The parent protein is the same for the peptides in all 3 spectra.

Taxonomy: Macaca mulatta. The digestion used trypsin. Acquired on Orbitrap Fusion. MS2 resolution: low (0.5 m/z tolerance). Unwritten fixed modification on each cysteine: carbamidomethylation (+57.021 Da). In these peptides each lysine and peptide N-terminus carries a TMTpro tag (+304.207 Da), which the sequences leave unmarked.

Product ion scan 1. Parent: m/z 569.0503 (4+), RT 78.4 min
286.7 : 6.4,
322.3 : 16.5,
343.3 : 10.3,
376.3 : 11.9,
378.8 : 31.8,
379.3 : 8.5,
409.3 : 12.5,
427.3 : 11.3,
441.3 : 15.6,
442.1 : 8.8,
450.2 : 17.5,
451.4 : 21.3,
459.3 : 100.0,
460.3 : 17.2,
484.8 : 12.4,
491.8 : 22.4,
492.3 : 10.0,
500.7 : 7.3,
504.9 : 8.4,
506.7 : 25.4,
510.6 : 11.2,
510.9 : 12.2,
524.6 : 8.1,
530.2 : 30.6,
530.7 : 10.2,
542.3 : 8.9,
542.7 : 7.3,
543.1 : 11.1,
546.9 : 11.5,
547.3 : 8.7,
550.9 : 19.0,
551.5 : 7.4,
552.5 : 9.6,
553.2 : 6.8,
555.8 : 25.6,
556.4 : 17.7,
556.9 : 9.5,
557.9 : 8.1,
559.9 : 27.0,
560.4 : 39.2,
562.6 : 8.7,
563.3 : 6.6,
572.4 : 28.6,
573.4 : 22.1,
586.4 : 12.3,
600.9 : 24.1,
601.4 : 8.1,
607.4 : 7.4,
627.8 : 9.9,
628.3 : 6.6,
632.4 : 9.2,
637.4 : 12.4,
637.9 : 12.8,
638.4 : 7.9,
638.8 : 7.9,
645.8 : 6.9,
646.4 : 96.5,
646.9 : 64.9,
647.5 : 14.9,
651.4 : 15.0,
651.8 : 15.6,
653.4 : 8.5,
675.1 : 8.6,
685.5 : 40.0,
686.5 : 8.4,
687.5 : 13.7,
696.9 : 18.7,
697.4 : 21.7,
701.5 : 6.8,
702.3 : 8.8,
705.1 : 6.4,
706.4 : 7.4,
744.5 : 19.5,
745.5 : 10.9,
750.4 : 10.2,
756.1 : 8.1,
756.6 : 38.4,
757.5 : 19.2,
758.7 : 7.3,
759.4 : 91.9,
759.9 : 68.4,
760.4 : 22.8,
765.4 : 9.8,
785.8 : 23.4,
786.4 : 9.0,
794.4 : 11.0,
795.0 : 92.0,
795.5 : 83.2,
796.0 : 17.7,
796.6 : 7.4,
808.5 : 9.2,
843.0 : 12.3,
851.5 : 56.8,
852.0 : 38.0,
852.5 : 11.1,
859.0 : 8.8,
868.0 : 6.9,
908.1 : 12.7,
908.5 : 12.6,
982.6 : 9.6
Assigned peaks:
322.3,y2+
459.3,y3+
572.4,y4+
286.7,y4++
685.5,y5+
756.6,y6+
378.8,y6++
982.6,y8+
491.8,y8++
653.4,y10++
696.9,y11++
765.4,y12++
376.3,b1+
586.4,b3+
687.5,b4+
744.5,b5+
646.4,b9++
759.4,b11++
795.0,b12++
851.5,b13++
908.1,b14++
441.3,y3-H2O+ or b6++
460.3,y3+ iso1
686.5,y5+ iso1
745.5,b5+ iso1
757.5,y6+ iso1
Plausible peptides:
#1 APLTGHSCYPEALLHFR | almost certain, 99%

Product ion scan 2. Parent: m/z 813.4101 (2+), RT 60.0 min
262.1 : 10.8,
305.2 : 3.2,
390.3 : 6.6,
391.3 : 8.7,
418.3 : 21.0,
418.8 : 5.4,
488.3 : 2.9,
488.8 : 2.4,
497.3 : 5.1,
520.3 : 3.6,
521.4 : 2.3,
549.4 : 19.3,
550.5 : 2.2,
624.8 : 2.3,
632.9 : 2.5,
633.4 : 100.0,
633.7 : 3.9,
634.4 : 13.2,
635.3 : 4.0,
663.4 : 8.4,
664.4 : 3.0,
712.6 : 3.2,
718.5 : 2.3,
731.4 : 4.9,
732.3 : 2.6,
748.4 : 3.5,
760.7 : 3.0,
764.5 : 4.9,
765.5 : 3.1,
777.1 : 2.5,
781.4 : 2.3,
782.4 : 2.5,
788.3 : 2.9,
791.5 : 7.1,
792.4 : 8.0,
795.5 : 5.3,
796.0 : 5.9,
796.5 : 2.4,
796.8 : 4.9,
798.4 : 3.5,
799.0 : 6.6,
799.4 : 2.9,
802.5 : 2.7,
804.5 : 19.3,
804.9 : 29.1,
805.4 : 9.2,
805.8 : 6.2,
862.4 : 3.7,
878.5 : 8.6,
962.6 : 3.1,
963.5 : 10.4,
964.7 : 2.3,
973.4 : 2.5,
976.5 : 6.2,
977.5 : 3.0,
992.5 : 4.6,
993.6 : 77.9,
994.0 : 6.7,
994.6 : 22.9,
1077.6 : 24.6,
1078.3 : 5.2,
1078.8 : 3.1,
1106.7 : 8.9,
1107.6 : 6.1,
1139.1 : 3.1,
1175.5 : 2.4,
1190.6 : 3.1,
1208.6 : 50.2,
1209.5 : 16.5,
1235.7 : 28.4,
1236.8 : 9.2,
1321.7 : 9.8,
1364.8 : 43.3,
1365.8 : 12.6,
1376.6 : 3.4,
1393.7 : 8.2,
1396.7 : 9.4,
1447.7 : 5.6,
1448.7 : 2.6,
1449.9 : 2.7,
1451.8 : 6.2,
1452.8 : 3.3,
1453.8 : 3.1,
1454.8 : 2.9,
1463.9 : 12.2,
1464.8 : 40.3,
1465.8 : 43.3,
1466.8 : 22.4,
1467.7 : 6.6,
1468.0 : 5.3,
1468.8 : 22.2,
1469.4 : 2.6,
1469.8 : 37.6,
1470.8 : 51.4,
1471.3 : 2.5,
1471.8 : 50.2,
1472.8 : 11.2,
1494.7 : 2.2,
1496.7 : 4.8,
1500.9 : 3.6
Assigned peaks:
262.1,y2+
391.3,y3+
520.3,y4+
633.4,y5+
748.4,y6+
862.4,y7+
963.5,y8+
1077.6,y9+
1208.6,y10+
418.3,b1+
549.4,b2+
663.4,b3+
764.5,b4+
878.5,b5+
993.6,b6+
1106.7,b7+
1235.7,b8+
1364.8,b9+
1451.8,b10+
731.4,y6-NH3+
1190.6,y10-H2O+
976.5,b6-NH3+
390.3,a1+
804.5,parent-H2O++
550.5,b2+ iso1
664.4,b3+ iso1
732.3,y6-NH3+ iso1
765.5,b4+ iso1
977.5,b6-NH3+ iso1
1107.6,b7+ iso1
1209.5,y10+ iso1
1236.8,b8+ iso1
1365.8,b9+ iso1
1452.8,b10+ iso1
Plausible peptides:
#1 LMNTNDLEESR | almost certain, 99%

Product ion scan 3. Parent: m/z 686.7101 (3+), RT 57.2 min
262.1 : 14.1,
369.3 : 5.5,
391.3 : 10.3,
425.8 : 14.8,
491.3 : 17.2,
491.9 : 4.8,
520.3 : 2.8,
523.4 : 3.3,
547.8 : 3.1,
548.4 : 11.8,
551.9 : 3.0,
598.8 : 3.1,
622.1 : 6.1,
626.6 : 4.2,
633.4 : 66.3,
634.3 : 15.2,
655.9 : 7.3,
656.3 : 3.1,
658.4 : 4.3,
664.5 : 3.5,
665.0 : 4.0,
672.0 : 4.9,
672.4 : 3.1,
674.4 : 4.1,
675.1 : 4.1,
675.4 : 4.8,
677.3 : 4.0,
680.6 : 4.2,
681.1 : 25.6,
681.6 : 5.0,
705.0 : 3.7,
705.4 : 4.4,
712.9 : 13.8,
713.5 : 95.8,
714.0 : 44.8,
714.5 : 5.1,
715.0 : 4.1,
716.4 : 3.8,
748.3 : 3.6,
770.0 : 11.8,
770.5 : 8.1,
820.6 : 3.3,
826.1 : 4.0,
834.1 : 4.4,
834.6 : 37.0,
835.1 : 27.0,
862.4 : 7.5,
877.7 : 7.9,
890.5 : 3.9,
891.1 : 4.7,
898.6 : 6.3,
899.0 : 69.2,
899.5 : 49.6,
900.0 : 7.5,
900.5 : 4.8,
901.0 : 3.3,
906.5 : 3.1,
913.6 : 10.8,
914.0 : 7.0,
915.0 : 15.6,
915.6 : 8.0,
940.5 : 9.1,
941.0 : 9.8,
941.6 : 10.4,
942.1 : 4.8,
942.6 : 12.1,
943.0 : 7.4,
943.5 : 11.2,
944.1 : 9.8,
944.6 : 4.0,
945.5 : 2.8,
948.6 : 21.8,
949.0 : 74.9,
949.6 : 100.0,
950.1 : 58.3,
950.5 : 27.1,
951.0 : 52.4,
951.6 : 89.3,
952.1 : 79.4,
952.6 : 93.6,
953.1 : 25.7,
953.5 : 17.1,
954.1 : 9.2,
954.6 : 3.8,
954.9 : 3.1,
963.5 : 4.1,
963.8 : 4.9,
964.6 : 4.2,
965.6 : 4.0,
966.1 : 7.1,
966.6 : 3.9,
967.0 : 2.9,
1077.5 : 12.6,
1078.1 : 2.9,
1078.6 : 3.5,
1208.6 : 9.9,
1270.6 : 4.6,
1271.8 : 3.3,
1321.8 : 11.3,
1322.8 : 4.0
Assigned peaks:
262.1,y2+
391.3,y3+
520.3,y4+
633.4,y5+
748.3,y6+
862.4,y7+
963.5,y8+
1077.5,y9+
1208.6,y10+
1321.8,y11+
425.8,b2++
491.3,b3++
548.4,b4++
655.9,b6++
713.5,b7++
770.0,b8++
834.6,b9++
899.0,b10++
942.6,b11++
681.1,parent-H2O+++
634.3,y5+ iso1
1322.8,y11+ iso1
Plausible peptides:
#1 KLMNTNDLEESR | almost certain, 99%

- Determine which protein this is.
  Legumain (LGMN, G7MZ11).

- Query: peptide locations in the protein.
  KLMNTNDLEESR (318-329), LMNTNDLEESR (319-329), APLTGHSCYPEALLHFR (371-387).

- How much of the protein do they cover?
  Residue count: 29 covered of 433 total (7%).